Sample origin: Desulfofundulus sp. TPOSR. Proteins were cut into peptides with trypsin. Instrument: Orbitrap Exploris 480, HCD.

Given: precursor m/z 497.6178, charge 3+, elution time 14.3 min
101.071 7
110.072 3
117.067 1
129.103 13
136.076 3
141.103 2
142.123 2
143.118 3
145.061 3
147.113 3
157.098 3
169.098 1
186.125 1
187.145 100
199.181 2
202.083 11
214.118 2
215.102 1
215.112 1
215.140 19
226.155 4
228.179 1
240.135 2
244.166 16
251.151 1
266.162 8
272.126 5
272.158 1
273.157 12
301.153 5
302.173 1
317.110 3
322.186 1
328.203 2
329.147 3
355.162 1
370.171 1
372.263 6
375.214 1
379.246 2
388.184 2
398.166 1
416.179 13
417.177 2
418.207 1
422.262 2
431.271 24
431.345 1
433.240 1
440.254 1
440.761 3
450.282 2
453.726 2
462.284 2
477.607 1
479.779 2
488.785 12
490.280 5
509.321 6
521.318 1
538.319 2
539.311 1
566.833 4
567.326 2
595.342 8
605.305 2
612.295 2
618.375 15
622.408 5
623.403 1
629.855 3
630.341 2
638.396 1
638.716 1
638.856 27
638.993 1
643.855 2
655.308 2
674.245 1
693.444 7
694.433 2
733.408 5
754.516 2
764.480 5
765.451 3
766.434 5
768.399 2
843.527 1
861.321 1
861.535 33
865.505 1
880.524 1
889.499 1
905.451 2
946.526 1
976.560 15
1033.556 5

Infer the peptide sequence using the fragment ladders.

Precursor m/z 497.6178 at 3+ works out to 1489.832 Da neutral mass.

From a start of water plus a proton (19.018), the y ions read from the C-terminal end:
y1 147.113: +128.095 = K
y2 244.166: +97.053 = P
y3 372.263: +128.097 = K
y4 509.321: +137.058 = H
y5 622.408: +113.087 = L/I
y6 693.444: +71.036 = A
y7 764.480: +71.036 = A
y8 861.535: +97.055 = P
y9 976.560: +115.025 = D
Final y -> MH+: 514.28 = a stretch that the mass alone does not identify

Beginning at a proton (1.007), read the b ions from the N-terminus:
b2 215.140: +214.133 = a gap that could be L/I + T
b3 302.173: +87.033 = S

Between the cleavages of b 302.173 and y 976.560, by the precursor mass: 213.11 = a gap that could be G + R, or N + V

From these steps alone: <214.133>S<213.11>DPAALHKPK. Any L could be I.

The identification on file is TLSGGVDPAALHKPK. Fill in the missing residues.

214.133: TL, 214.132 by calculation
213.11: GGV, 213.111 by calculation
Its calculated mass is 1489.825 Da, and the precursor gives 1489.832.

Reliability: near certain, 99%
Peak assignments:
147.113: y1
244.166: y2
372.263: y3
509.321: y4
622.408: y5
693.444: y6
764.480: y7
861.535: y8
431.271: y8^2+
976.560: y9
488.785: y9^2+
538.319: y10^2+
566.833: y11^2+
595.342: y12^2+
638.856: y13^2+
215.140: b2
302.173: b3
129.103: y1-H2O
226.155: y2-H2O
479.779: y9-H2O^2+
629.855: y13-H2O^2+
630.341: y13-NH3^2+
612.295: b7-H2O
187.145: a2
117.067: internal SG-CO
141.103: internal PA-CO
145.061: internal SG
157.098: internal GV
169.098: internal PA
202.083: internal SGG
214.118: internal GGV
215.102: internal VD
240.135: internal PAA
251.151: internal LH
266.162: internal HK
272.126: internal GVD
301.153: internal SGGV
322.186: internal ALH
329.147: internal GGVD
355.162: internal DPAA
379.246: internal LHK
450.282: internal ALHK
490.280: internal PAALH
618.375: internal PAALHK
110.072: imm H